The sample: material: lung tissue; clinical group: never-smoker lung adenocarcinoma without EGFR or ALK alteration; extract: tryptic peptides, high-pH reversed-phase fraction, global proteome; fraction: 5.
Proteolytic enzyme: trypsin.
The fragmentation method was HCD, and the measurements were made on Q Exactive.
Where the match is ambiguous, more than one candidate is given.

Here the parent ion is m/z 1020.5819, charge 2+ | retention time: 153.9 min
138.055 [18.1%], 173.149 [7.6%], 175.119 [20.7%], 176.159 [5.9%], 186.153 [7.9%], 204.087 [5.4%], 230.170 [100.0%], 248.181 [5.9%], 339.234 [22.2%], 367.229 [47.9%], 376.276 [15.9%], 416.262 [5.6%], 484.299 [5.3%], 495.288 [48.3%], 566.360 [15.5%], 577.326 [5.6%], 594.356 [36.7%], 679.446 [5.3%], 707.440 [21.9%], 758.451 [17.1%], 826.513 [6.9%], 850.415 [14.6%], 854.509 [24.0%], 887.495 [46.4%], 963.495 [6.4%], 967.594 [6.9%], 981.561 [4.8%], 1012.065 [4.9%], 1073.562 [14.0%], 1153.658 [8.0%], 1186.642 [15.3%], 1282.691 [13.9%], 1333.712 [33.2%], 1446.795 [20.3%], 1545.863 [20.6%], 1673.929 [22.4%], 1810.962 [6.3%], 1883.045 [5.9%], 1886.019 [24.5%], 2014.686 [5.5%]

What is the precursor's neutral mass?
Neutral mass = 2 × (m/z − 1.00728) = 2039.149 Da.

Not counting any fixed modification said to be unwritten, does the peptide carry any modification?
Yes, namely a TMT 6/10/11-plex tag on the N-terminus.

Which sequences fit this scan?
(tmt)-HQVLFIADEIQTGLAR
ID confidence: 90%

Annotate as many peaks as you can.
230.170 is cleaved tag, 495.288 is b2+, 367.229 is b1+, 887.495 is y8+, 594.356 is b3+, 1333.712 is y12+, 854.509 is b5+, 1673.929 is y15+, 339.234 is a1+, 707.440 is b4+, 175.119 is y1+, 1545.863 is y14+, 1446.795 is y13+, 758.451 is y7+, 566.360 is a3+, 1186.642 is y11+, 1073.562 is y10+, 1282.691 is b9+, 1153.658 is b8+, 967.594 is b6+, 826.513 is a5+, 416.262 is y4+, 577.326 is b8++, 679.446 is a4+, 1012.065 is precursor-NH3++

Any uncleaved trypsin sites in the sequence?
Count: 0.

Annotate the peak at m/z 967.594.
Assignment for m/z 967.594: b6+, i.e. the first 6 residues (HQVLFI), charge 1+.

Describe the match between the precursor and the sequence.
Referenced to the computed m/z of 1020.5756, the error is +6.2 ppm.